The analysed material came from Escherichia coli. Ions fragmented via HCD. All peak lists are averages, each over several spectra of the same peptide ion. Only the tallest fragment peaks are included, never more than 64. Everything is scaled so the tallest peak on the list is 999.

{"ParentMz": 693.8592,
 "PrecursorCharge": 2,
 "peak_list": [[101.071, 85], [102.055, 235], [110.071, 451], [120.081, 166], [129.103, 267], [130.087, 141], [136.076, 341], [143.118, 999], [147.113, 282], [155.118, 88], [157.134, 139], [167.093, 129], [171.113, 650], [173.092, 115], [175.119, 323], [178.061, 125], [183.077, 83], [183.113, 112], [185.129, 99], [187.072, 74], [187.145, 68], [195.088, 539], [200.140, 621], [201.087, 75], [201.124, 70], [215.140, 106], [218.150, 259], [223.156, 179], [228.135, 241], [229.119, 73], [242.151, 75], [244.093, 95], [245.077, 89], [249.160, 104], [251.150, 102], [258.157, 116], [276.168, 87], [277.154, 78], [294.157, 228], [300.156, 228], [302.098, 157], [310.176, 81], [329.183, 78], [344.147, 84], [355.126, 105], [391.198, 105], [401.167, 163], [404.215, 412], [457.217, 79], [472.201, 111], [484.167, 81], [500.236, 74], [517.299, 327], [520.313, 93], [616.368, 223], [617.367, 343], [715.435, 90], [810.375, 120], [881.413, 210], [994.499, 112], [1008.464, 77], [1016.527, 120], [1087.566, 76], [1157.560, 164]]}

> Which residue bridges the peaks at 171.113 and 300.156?
Taking the difference yields 129.043, in agreement with glutamate (E), residue mass 129.043.

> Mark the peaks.
147.11 y1 +K | 218.15 y2 +A | 404.22 y4 +GE | 517.30 y5 +I | 616.37 y6 +V | 715.44 y7 +V | 1016.53 y10 +GDE | 1087.57 y11 +A | 171.11 b2 +GL | 300.16 b3 +E | 129.10 y1-H2O | 130.09 y1-NH3 | 200.14 y2-H2O | 201.12 y2-NH3 | 329.18 y3-H2O | 143.12 a2 | 244.09 AGD internal | 302.10 GDE internal | 344.15 DEV internal | 401.17 GDEV internal | 102.06 imm(E)

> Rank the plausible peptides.
  GLEAGDEVVIGEAK (prob. 99%)

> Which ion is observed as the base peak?
Peak m/z 143.118 -> a2: the first 2 residues (GL), charge 1+, minus CO.

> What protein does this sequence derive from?
Macrolide export protein MacA (macA, P75830), residues 353 to 366.